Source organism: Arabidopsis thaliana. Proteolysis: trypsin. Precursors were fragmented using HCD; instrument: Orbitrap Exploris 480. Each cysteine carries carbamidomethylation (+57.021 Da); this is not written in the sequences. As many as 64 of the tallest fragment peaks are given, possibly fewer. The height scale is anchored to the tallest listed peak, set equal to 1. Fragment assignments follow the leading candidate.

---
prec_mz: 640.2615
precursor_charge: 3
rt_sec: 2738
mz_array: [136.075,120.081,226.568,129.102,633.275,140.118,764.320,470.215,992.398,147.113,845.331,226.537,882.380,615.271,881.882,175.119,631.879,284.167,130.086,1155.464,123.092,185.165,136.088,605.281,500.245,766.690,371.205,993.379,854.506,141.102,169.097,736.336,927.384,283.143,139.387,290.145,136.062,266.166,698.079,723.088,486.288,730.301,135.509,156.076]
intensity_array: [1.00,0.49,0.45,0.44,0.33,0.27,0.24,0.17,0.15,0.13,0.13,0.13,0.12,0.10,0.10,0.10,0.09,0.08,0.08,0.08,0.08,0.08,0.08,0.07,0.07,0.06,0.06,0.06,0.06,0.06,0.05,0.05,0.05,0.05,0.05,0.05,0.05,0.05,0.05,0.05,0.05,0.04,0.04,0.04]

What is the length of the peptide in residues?
Residue count: 16.

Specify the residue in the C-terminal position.
That is lysine (K).

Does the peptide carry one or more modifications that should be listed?
No, none.

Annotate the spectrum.
ion	m/z
y1	147.113
y2	284.167
y3	371.205
y4	500.245
y5	615.271
y6	730.301
y7	845.331
y8	992.398
y9	1155.464
b5	470.215
b6	633.275
b7	764.320
b8	927.384
y1-H2O	129.102
y1-NH3	130.086
a6	605.281
imm F	120.081
imm Y	136.075

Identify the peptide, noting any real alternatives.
{"HGGFAYMYFDDDESHK": 0.99}

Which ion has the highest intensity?
At m/z 136.075: imm Y, corresponding to the immonium ion of tyrosine.